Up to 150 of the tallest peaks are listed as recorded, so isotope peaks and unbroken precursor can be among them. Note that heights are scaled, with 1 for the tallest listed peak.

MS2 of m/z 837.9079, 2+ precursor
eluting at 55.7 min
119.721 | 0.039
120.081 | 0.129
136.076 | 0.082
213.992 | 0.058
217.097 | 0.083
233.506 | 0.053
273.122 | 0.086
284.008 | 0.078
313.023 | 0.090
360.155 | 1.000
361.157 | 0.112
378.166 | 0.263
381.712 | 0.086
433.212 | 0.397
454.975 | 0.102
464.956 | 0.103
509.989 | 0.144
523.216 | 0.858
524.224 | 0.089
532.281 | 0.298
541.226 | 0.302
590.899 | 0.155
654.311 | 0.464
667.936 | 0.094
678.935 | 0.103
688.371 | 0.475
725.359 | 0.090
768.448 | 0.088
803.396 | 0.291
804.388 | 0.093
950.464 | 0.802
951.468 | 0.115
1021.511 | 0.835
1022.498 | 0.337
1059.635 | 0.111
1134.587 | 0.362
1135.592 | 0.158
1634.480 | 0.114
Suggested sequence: [+42.0106]-TFSYIAFDGVVGSGGR
Confidence in the match: confident
Bond coverage: 8 of 15 | Protein match: Reticulon-2 (RTN2, O75298) | Position in protein: 63-78 | Precursor neutral mass: 1673.801 Da | Residues the ladder does not order: T1-S3, G9-V10, G12-R16
Annotation: y5 (433.212); y6 +V (532.281); y8 +GV (688.371); y9 +D (803.396); y10 +F (950.464); y11 +A (1021.511); y12 +I (1134.587); b3 +[+42.0106]-TFS (378.166); b4 +Y (541.226); b5 +I (654.311); b2-H2O (273.122); b3-H2O (360.155); b4-H2O (523.216); imm F (120.081); imm Y (136.076); b3-H2O iso1 (361.157); b4-H2O iso1 (524.224); y10 iso1 (951.468); y12 iso1 (1135.592)

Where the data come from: This one is from Homo sapiens. The experiment used HCD for fragmentation.